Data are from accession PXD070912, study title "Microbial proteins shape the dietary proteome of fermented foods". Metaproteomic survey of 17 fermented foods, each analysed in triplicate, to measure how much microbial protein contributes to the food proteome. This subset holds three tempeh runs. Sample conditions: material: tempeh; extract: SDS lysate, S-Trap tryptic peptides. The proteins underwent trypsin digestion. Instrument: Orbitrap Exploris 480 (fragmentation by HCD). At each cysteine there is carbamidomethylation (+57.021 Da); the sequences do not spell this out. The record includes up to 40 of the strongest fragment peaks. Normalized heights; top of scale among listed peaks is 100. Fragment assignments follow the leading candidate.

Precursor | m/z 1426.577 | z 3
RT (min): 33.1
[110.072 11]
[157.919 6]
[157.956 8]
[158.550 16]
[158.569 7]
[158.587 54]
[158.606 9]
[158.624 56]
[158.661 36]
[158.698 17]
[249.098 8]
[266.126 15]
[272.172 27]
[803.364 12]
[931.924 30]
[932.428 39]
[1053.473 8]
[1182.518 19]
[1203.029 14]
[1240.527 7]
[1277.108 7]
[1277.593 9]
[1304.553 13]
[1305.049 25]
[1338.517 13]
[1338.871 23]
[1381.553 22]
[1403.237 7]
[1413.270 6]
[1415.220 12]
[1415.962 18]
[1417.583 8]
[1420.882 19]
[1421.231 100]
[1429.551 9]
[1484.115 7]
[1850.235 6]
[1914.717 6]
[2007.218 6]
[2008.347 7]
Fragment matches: {"110.072": "Imm-H", "249.098": "b2-NH3", "266.126": "b2", "272.172": "y2", "803.364": "y14++", "931.924": "y16++", "932.428": "y16++ isotope", "1053.473": "y18++", "1182.518": "y20++", "1304.553": "y22++", "1305.049": "y22++ isotope", "1417.583": "y24-NH3++", "1914.717": "b16"}
Top hit: HQGKESEEEEEDQDEDEEQDKESQESEGSESQREPR
ID confidence: weak, 60%